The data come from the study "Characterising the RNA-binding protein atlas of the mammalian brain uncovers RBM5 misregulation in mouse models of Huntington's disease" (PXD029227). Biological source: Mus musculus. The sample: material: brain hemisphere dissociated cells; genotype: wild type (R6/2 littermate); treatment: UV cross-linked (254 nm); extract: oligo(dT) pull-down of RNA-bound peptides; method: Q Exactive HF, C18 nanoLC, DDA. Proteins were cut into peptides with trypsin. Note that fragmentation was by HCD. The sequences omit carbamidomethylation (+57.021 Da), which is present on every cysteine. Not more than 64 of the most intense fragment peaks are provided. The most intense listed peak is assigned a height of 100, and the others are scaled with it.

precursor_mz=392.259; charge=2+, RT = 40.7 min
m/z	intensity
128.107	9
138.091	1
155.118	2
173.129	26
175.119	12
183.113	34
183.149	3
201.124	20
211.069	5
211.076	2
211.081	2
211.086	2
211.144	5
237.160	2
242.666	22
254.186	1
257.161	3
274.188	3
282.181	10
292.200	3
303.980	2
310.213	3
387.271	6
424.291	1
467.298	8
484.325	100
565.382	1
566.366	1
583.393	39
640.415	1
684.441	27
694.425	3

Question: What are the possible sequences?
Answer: VTVPLVR
Match confidence: very strong, 99%
Other contenders: -

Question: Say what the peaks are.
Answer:
173.129 a2
175.119 y1
183.113 b2-H2O
183.149 internal PL-CO
201.124 b2
211.144 internal PL
242.666 y4++
257.161 y2-NH3
274.188 y2
282.181 b3-H2O
292.200 y5++
310.213 internal VPL
387.271 y3
467.298 y4-NH3
484.325 y4
566.366 y5-NH3
583.393 y5
684.441 y6

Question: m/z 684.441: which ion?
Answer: m/z 684.441: y6, the last 6 residues (TVPLVR), charge 1+.